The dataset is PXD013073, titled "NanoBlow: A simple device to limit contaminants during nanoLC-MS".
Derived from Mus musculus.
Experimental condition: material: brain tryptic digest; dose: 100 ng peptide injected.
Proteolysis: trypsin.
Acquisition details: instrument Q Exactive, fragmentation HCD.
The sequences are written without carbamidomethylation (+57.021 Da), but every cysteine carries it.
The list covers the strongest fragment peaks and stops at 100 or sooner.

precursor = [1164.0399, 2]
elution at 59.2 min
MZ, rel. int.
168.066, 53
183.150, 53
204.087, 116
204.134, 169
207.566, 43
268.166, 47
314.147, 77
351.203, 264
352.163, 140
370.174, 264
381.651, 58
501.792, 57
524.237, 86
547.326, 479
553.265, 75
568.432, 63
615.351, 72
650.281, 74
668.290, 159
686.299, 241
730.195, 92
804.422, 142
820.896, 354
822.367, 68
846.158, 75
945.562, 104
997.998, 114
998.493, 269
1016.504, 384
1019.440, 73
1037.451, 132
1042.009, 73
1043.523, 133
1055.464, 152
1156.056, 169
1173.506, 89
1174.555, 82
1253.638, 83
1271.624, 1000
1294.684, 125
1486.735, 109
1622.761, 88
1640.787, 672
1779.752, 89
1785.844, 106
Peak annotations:
mz,ion
204.13,y2 +GK
351.20,y3 +F
547.33,y5 +PV
804.42,y7 +EQ
1016.50,y9 +PD
1174.56,y11 +GT
1271.62,y12 +P
1486.74,y14 +SQ
1640.79,y16 +PG
820.90,y16(2+)
998.00,y20(2+)
686.30,b7
1055.46,b11
1779.75,b18
998.49,y9-H2O
1622.76,y16-H2O
524.24,b5-H2O
668.29,b7-H2O
822.37,b9-H2O
1037.45,b11-H2O
268.17,internal PLG
370.17,internal PGSQ
Sequences that fit:
  EDSPLGSPGSQPGTPDEQPVFGK with an M+1 precursor, probable
Mods: none
Chemical formula: C100H152N26O38
Monoisotopic mass: 2325.0761 Da
Share of listed intensity explained: 73%
Protein match: Ermin (Ermn, Q5EBJ4)
Location: 221-243
Order taken from the database: E1-S3, P4-S7, P8-G9, S10-Q11, G13-T14, P15-D16, E17-Q18, P19-V20, G22-K23